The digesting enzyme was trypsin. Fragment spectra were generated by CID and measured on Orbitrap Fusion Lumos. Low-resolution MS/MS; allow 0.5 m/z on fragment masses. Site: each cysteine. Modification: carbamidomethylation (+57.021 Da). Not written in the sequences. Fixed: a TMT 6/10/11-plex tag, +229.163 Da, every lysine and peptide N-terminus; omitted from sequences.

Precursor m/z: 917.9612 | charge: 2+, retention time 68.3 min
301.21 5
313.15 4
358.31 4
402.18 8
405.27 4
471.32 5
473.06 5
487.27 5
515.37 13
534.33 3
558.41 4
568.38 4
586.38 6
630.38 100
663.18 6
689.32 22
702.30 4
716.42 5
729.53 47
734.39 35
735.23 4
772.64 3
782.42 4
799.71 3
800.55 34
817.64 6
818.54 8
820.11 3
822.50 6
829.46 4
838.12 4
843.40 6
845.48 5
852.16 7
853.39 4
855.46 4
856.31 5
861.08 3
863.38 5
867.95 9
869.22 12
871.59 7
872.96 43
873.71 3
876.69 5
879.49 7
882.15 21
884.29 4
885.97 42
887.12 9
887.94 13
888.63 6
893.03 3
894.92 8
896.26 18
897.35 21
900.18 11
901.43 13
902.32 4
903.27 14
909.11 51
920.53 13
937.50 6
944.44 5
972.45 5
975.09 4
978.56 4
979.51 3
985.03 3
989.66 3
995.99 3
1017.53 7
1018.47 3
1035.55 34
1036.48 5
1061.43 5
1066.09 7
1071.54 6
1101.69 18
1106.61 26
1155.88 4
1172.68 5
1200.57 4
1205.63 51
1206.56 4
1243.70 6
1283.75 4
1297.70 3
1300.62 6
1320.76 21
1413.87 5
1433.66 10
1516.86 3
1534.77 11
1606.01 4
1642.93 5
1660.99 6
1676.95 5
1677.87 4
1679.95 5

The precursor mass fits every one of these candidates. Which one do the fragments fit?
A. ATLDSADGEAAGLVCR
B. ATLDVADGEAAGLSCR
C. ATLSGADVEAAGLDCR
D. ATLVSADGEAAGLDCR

B
Matched b and y ions: 10 for A, 23 for B, 9 for C and 10 for D.

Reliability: 0.99
Interpreted peaks:
630.38 → b4
1205.63 → y12
909.11 → p-H2O++
729.53 → b5
734.39 → y7
1035.55 → y10
800.55 → b6
1106.61 → y11
1320.76 → y13
1101.69 → b9
920.53 → y9
515.37 → b3
1534.77 → y15
1433.66 → y14
1017.53 → y10-H2O
1660.99 → b15
1243.70 → b11
845.48 → y8-H2O
716.42 → y7-H2O
1642.93 → b15-H2O
1172.68 → b10
301.21 → b1
1036.48 → y10 isotope
1413.87 → b13
735.23 → y7 isotope
1206.56 → y12 isotope
405.27 → y3-NH3
772.64 → a6
1516.86 → y15-H2O